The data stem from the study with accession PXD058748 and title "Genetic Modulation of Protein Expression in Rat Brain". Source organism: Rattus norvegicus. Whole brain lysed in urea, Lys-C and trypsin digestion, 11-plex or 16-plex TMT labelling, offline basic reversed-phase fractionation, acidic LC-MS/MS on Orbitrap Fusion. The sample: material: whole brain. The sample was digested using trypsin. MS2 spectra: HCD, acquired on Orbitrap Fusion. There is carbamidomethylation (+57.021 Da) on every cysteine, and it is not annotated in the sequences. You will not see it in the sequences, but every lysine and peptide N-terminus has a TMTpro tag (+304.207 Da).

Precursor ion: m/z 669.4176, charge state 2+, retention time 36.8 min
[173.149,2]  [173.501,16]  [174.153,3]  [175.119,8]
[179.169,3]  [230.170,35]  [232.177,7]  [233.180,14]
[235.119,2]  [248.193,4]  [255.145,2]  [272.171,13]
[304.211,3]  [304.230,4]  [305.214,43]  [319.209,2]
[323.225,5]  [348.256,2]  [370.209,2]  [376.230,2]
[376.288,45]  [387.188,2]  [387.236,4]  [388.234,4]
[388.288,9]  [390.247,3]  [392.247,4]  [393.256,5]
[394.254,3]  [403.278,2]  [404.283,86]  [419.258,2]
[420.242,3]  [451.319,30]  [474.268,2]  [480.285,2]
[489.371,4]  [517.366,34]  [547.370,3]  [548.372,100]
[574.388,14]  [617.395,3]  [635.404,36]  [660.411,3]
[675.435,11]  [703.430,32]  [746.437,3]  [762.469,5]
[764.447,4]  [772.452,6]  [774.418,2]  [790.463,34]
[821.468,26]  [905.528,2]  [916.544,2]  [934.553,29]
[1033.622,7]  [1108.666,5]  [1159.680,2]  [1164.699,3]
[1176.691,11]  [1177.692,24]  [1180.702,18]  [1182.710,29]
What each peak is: tag ion 305.214, a1 376.288, internal LGES 387.188, b1 404.283, y1 451.319, a2 489.371, b2 517.366, y2 548.372, b3 574.388, y3-18 617.395, y3 635.404, precursor-18^2+ 660.411, a4 675.435, b4 703.430, y4-18 746.437, a5 762.469, y4 764.447, b5-18 772.452, b5 790.463, y5 821.468, y6-18 916.544, y6 934.553
Top candidate: VLGESPK, 0.99
Calculated monoisotopic mass: 1336.8211 Da
Share of listed intensity explained: 66%
Backbone bonds with an ion: 6 of 6
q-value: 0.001
From protein: Agrin (Agrn, P25304)
Position in protein: 1637-1643
Taxon: Rattus norvegicus
Precursor neutral mass: 1336.821 Da
Order not fixed by the main ion series: none